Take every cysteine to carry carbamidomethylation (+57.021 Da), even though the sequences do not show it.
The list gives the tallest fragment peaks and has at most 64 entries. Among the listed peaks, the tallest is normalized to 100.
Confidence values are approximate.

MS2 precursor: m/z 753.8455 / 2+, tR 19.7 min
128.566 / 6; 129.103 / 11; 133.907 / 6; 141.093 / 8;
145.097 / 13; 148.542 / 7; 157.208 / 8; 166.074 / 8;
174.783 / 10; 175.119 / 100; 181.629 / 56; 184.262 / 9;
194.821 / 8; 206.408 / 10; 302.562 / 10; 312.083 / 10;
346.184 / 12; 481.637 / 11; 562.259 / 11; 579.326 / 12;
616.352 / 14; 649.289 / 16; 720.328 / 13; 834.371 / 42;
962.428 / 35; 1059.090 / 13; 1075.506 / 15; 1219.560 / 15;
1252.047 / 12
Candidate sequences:
1) TADGSLQNASSEGNR | almost certain
Formula: C57H95N21O27
Share of listed intensity explained: 54%
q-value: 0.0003
From protein: Fragile X messenger ribonucleoprotein 1 (Fmr1, A0A9J7GL50)
Stretches of unproven order: T1-D3, G4-S5, S11-E12, G13-N14
Interpreted peaks: 175.12 y1+, 346.18 y3+, 562.26 y5+, 649.29 y6+, 720.33 y7+, 834.37 y8+, 962.43 y9+, 1075.51 y10+, 1219.56 y12+, 145.10 a2+

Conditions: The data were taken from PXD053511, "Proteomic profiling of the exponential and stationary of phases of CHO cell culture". Taxonomy: Cricetulus griseus. The digest was prepared with trypsin. Recorded with HCD fragmentation (instrument: Orbitrap Eclipse).